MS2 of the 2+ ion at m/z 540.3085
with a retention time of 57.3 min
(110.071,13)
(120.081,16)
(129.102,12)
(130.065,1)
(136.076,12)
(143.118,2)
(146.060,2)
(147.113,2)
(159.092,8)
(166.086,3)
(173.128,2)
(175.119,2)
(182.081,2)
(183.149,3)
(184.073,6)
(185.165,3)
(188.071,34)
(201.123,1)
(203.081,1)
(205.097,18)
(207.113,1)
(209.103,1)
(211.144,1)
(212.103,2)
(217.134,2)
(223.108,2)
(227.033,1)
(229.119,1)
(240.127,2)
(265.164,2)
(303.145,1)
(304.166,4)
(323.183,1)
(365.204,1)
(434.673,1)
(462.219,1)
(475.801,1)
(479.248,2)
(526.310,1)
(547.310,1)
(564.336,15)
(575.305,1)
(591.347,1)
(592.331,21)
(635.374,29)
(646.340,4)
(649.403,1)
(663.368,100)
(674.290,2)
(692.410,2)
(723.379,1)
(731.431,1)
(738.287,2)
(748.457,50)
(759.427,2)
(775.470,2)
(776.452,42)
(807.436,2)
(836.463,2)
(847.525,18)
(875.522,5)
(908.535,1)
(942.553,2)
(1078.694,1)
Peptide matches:
1) HARNLAIVW (0.65)
2) HARNLALVW (0.35)
I/L variants: identical fragment masses.
Precursor neutral mass: 1078.602 Da
Fragment ions for the first candidate:
* 205.097 = y1
* 304.166 = y2
* 942.553 = y8
* 209.103 = b2
* 365.204 = b3
* 479.248 = b4
* 240.127 = b4^2
* 592.331 = b5
* 663.368 = b6
* 776.452 = b7
* 875.522 = b8
* 462.219 = b4-17
* 575.305 = b5-17
* 646.340 = b6-17
* 323.183 = b6-18^2
* 759.427 = b7-17
* 564.336 = a5
* 635.374 = a6
* 748.457 = a7
* 847.525 = a8
* 110.071 = imm H
* 159.092 = imm W

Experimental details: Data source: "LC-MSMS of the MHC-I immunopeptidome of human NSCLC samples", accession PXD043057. The sample was obtained from Homo sapiens. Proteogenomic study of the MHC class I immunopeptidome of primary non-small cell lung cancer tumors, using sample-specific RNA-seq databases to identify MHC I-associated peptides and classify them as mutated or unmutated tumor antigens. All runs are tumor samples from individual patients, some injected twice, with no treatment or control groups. Recorded for this sample: material: lung tumor tissue; clinical group: non-small cell lung carcinoma; extract: MHC class I immunoprecipitation (W6/32), eluted peptides. Digestion enzyme: none used. Mass spectrometer used: orbitrap.